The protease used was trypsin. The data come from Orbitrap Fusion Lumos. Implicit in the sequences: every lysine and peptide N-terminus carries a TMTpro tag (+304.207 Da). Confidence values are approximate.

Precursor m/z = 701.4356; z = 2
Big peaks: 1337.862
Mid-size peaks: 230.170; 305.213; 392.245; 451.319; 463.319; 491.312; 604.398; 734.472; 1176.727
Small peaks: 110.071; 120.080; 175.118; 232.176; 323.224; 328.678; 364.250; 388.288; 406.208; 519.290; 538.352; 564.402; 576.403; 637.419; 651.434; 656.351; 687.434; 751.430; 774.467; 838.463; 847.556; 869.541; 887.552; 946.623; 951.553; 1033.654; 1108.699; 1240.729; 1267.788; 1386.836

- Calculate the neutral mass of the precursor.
  Computed: 1400.857 Da. Method: (m/z − 1.00728) × 2.

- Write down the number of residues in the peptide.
  Residue count: 7.

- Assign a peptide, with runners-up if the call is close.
  SVLM(+15.99)SLK (99%)

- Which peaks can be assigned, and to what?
  305.213 -> cleaved tag, 364.250 -> a1, 392.245 -> b1, 451.319 -> y1, 463.319 -> a2, 491.312 -> b2, 564.402 -> y2, 576.403 -> a3, 604.398 -> b3, 651.434 -> y3, 687.434 -> b4-CH4SO, 734.472 -> y4-CH4SO, 751.430 -> b4, 774.467 -> b5-CH4SO, 838.463 -> b5, 847.556 -> y5-CH4SO, 887.552 -> b6-CH4SO, 946.623 -> y6-CH4SO, 951.553 -> b6

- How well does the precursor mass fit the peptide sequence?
  The m/z should be 701.4352 in theory, so the error is +0.6 ppm.

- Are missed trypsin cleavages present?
  None were missed.

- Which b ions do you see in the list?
  b1, b2, b3, b4, b5 and b6.

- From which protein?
  Clathrin light chain B (Cltb, Q6IRU5), residues 217 to 223.